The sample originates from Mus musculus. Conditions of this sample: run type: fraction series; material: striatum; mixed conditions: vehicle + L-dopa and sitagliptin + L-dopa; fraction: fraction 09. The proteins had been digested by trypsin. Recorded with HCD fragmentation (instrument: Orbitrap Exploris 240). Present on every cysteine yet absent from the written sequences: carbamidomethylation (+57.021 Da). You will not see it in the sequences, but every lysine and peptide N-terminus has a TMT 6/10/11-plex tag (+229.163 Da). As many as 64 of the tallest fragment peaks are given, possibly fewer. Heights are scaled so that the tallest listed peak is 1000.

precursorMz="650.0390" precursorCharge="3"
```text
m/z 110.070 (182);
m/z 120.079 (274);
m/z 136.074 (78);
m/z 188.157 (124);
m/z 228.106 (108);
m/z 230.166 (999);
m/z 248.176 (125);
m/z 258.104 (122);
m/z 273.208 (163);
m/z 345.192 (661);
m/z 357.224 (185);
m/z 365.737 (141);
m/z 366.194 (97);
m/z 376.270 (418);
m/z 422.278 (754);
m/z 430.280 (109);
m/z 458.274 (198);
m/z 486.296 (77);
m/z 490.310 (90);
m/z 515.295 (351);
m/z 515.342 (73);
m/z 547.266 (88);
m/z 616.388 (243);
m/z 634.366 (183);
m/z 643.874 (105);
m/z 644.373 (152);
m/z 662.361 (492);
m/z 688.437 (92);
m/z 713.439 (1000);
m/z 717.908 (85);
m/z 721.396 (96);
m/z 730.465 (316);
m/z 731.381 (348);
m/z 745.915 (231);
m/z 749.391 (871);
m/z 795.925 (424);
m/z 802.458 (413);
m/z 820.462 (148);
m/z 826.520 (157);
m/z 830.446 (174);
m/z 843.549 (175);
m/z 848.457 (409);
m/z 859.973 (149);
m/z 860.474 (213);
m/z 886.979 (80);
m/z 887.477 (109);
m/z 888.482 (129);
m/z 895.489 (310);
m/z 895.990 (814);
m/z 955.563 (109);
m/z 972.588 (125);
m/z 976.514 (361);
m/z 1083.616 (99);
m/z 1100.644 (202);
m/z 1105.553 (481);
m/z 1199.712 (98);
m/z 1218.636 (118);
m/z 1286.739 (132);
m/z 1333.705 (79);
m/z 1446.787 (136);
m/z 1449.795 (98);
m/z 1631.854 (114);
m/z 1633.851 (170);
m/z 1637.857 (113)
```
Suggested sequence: DLGFSVQELPTRK
Conf.: firm
Mods: only the fixed ones; Monoisotopic mass: 1947.1195 Da; Mass error: -12.5 ppm; Precursor neutral mass: 1947.095 Da
Ions assigned: 376.270 y1 | 730.465 y4 | 365.737 y4++ | 843.549 y5 | 422.278 y5++ | 972.588 y6 | 1100.644 y7 | 1199.712 y8 | 1286.739 y9 | 643.874 y9++ | 745.915 y11++ | 802.458 y12++ | 345.192 b1 | 458.274 b2 | 515.295 b3 | 662.361 b4 | 749.391 b5 | 848.457 b6 | 976.514 b7 | 1105.553 b8 | 1218.636 b9 | 515.342 y2-NH3 | 616.388 y3-NH3 | 713.439 y4-NH3 | 357.224 y4-NH3++ | 826.520 y5-NH3 | 955.563 y6-NH3 | 1083.616 y7-NH3 | 731.381 b5-H2O | 830.446 b6-H2O | 430.280 a2 | 634.366 a4 | 721.396 a5 | 820.462 a6 | 258.104 internal-QE | 120.079 F immonium | 230.166 intact tag | 644.373 y9++ 13C